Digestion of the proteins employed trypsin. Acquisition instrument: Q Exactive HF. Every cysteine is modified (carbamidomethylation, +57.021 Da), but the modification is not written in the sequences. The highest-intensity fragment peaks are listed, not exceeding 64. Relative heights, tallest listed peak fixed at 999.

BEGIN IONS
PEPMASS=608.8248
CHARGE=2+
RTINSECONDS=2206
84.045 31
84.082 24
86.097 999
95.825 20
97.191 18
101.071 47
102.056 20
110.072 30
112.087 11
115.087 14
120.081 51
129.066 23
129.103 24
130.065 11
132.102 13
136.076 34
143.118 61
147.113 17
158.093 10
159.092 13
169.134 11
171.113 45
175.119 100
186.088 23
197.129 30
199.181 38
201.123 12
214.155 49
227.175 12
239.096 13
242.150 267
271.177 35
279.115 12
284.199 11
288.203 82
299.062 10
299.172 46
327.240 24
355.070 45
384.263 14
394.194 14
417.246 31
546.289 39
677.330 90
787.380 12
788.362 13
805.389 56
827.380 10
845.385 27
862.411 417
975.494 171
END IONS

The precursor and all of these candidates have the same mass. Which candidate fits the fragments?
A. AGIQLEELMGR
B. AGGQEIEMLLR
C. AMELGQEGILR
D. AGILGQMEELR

Candidate D, AGILGQMEELR.

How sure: 0.99
Peak assignments: 84.045 immonium E-H2O, 86.097 immonium L/I, 101.071 a2+, 102.056 immonium E, 112.087 immonium R-NH3, 129.066 b2+, 143.118 internal GI-CO, 158.093 y1-NH3+, 171.113 internal GI, 175.119 y1+, 186.088 internal GQ, 199.181 internal IL-CO, 214.155 a3+, 227.175 internal IL, 242.150 b3+, 271.177 y2-NH3+, 284.199 internal GIL, 288.203 y2+, 299.172 internal LGQ, 394.194 y6-H2O++, 417.246 y3+, 546.289 y4+, 677.330 y5+, 787.380 y6-H2O+, 788.362 y6-NH3+, 805.389 y6+, 845.385 y7-NH3+, 862.411 y7+, 975.494 y8+